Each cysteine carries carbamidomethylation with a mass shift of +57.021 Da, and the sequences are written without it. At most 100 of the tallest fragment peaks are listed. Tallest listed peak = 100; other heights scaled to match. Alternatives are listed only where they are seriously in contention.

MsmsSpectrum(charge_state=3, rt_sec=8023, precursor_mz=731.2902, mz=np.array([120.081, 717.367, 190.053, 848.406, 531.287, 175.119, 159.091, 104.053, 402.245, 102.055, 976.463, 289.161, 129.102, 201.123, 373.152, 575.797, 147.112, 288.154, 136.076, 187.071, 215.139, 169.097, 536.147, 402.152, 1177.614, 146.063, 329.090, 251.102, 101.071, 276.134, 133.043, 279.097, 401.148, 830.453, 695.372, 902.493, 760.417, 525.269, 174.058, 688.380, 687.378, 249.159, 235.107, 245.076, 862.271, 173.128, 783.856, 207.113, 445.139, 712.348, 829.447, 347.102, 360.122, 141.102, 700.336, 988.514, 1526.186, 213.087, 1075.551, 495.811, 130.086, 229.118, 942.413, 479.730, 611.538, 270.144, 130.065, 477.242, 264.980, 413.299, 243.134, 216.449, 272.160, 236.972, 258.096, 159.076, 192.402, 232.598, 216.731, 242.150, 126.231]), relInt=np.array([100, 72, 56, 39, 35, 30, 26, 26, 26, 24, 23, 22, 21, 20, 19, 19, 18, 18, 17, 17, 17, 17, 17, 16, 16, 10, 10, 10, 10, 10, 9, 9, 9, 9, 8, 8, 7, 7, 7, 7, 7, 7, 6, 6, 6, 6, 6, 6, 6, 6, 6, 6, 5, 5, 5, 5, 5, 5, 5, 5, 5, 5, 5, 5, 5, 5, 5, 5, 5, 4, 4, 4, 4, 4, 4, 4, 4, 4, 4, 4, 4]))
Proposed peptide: (ac)-M(ox)EGCMGEESFQMWELNR
Estimated confidence: very likely, 95%
Not ruled out: (ac)-MEGCM(ox)GEESFQMWELNR, long shot, 5%
Modifications: acetylation on the N-terminus and oxidation on M1
Molecular formula: C90H134N24O32S4
Monoisotopic mass: 2190.8479 Da
Precursor error: +0.4 ppm
Share of listed intensity explained: 58%
Neutral mass: 2190.849 Da
Labelled peaks (first sequence): 120.081 (Imm-F); 717.367 (y5); 190.053 (b1); 848.406 (y6); 531.287 (y4); 175.119 (y1); 159.091 (Imm-W); 104.053 (Imm-M); 402.245 (y3); 102.055 (Imm-E); 976.463 (y7); 289.161 (y2); 187.071 (int EG); 215.139 (int EL-28); 536.147 (b4); 329.090 (int EGC-18); 101.071 (Imm-Q); 276.134 (int FQ); 133.043 (Imm-C(cam)); 235.107 (int SF); 207.113 (int SF-28); 347.102 (int EGC); 700.336 (y5-17); 479.730 (y7-18^2); 243.134 (int EL); 159.076 (int EG-28)

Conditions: Origin (species): Homo sapiens. Experimental condition: method: strong cation exchange fractionation; extract: strong cation exchange peptide fraction; fraction: SCX fraction 3. The proteins had been digested by trypsin. The spectra were recorded with HCD fragmentation.